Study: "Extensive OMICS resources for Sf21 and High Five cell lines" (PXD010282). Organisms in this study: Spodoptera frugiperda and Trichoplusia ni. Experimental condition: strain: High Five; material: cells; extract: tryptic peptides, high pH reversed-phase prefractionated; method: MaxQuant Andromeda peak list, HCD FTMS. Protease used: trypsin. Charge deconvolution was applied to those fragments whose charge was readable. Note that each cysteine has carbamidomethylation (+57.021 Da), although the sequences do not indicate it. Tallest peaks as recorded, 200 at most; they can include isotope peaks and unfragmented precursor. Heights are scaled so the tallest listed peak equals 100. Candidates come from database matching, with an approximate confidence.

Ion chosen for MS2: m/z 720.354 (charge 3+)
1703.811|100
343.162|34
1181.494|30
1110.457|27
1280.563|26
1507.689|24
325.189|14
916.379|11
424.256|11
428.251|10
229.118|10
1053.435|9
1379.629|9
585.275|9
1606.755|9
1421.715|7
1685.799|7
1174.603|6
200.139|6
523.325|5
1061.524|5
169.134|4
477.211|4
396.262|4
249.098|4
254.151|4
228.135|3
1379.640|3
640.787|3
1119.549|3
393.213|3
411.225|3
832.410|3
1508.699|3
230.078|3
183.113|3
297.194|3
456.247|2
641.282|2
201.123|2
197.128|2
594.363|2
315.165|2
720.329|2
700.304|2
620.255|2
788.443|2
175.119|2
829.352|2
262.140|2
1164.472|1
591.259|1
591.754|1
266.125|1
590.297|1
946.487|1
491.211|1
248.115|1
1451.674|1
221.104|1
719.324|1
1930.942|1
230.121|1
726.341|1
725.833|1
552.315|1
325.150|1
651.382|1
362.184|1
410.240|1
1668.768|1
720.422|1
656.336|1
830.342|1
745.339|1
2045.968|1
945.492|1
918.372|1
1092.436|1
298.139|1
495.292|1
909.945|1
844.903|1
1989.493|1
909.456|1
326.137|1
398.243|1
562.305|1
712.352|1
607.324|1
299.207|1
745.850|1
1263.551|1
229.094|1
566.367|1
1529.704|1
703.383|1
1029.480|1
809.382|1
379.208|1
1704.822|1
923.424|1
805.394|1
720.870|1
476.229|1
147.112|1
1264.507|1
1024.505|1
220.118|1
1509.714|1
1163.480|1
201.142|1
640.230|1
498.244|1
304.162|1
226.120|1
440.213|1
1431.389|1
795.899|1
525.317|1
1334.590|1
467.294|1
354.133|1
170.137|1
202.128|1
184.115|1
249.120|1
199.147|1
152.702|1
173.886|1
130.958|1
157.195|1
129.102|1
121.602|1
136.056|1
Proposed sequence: LDNIPVGAVVAGHSEDSGHER (confident)
Bonds covered: 19 of 20 | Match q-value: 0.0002 | Source protein: Uncharacterized protein LOC113496988 (LOC113496988, A0A7E5VVB0) | Protein positions: 232-252 | Residues the ladder does not order: G18-H19
Assigned peaks: 169.134 = int PV-CO | 170.137 = int PV-CO isotope | 175.119 = y1 | 197.128 = int PV | 200.139 = int NI-CO | 201.123 = a2 | 201.142 = int NI-CO isotope | 202.128 = a2 isotope | 228.135 = int NI | 229.118 = b2 | 230.078 = int DN | 230.121 = b2 isotope | 254.151 = int PVG | 266.125 = int AGH | 304.162 = y2 | 315.165 = a3 | 325.150 = b3-H2O | 325.189 = int NIP | 326.137 = b3-NH3 | 343.162 = b3 | 424.256 = int NIPV | 428.251 = a4 | 440.213 = int DNIP | 456.247 = b4 | 498.244 = y4 | 523.325 = int PVGAVV | 585.275 = y5 | 640.787 = y12++ | 700.304 = y6 | 725.833 = y14++ | 726.341 = y14++ isotope | 745.339 = y15-H2O++ | 829.352 = y7 | 916.379 = y8 | 1053.435 = y9 | 1092.436 = y10-H2O | 1110.457 = y10 | 1163.480 = y11-H2O | 1164.472 = y11-NH3 | 1181.494 = y11 | 1280.563 = y12 | 1379.629 = y13 | 1507.689 = y15 | 1508.699 = y15 isotope | 1509.714 = y15 2nd isotope | 1606.755 = y16 | 1685.799 = y17-H2O | 1703.811 = y17 | 1704.822 = y17 isotope | 1930.942 = y19 | 2045.968 = y20